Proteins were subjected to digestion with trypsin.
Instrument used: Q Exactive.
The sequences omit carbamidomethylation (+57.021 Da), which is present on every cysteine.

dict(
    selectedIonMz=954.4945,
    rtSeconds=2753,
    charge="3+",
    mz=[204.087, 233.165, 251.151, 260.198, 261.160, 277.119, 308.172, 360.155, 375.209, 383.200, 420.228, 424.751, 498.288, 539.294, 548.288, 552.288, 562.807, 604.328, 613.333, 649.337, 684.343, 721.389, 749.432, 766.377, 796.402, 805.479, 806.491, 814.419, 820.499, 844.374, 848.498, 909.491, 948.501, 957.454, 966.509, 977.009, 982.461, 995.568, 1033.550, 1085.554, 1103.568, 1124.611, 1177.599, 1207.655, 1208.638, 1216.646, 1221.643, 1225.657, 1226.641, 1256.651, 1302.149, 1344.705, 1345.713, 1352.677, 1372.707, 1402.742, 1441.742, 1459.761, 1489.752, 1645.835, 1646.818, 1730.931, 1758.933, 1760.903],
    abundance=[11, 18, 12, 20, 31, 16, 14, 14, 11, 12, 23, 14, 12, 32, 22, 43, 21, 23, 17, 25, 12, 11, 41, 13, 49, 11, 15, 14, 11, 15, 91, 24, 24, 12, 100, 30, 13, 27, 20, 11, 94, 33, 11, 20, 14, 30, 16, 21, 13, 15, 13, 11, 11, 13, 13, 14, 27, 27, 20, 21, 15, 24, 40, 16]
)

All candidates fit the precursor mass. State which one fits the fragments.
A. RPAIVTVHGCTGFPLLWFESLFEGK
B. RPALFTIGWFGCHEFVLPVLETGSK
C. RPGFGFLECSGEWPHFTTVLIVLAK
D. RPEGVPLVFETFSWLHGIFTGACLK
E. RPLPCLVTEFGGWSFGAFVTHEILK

D

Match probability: 0.99
Ions assigned: 233.165 (int(IF-CO)), 251.151 (int(LH)), 260.198 (y2+), 261.160 (int(IF)), 277.119 (int(FE)), 308.172 (int(LHG)), 383.200 (b3+), 420.228 (y3+), 424.751 (b8++), 498.288 (b9++), 539.294 (b5+), 548.288 (y5+), 552.288 (y10++), 562.807 (b10++), 604.328 (b11-H2O++), 613.333 (b11++), 649.337 (y6+), 721.389 (b13-H2O++), 749.432 (b7+), 796.402 (y7+), 814.419 (b14-H2O++), 820.499 (a8+), 848.498 (b8+), 909.491 (y8+), 948.501 (b16++), 966.509 (y9+), 977.009 (b17++), 995.568 (b9+), 1033.550 (b18++), 1085.554 (y10-H2O+), 1103.568 (y10+), 1124.611 (b10+), 1177.599 (b21-NH3++), 1207.655 (b11-H2O+), 1208.638 (b11-NH3+), 1216.646 (y11+), 1221.643 (b22++), 1225.657 (b11+), 1372.707 (b12+), 1402.742 (y12+), 1441.742 (b13-H2O+), 1459.761 (b13+), 1489.752 (y13+), 1645.835 (b14+), 1730.931 (a15+), 1758.933 (b15+)